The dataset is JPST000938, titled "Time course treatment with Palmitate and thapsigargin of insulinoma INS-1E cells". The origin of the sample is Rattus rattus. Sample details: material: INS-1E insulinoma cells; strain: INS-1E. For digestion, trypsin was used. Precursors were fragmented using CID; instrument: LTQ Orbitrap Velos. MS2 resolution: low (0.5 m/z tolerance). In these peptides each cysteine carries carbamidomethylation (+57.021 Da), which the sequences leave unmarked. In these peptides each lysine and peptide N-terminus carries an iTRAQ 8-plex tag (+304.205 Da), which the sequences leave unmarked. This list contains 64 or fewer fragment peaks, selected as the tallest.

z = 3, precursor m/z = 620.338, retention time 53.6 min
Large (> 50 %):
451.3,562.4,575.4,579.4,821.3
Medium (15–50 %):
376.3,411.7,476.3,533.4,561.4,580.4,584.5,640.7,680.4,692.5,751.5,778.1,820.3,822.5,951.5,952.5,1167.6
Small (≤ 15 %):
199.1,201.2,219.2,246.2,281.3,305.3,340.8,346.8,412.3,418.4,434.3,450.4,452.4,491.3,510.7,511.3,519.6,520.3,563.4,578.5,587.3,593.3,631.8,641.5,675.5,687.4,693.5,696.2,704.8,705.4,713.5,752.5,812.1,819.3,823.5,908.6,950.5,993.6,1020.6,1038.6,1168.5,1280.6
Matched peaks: y1 451.3, y2 579.4, y3 692.5, y3++ 346.8, y5 908.6, y10++ 713.5, b1 434.3, b2 533.4, b3 680.4, b4 751.5, b4++ 376.3, b6 951.5, b6++ 476.3, b7 1038.6, b8 1167.6, b8++ 584.5, b9 1280.6, b9++ 640.7, y2-H2O 561.4, y2-NH3 562.4, y3-NH3 675.5, b8-H2O++ 575.4, b5++ or y4++ 411.7, y6++ or b7++ 519.6, y1 isotope 452.4, y2-NH3 isotope 563.4, y2 isotope 580.4, y3 isotope 693.5, b4 isotope 752.5, b6 isotope 952.5, b8 isotope 1168.5
Assignment: EVM[Oxidation]AAESELQK (99%)
Modified residues: oxidation on M3
Molecular formula: C65[13C]14H135N19[15N]2O27S
Backbone bonds with an ion: 9 of 10
Observed mass: 1857.992 Da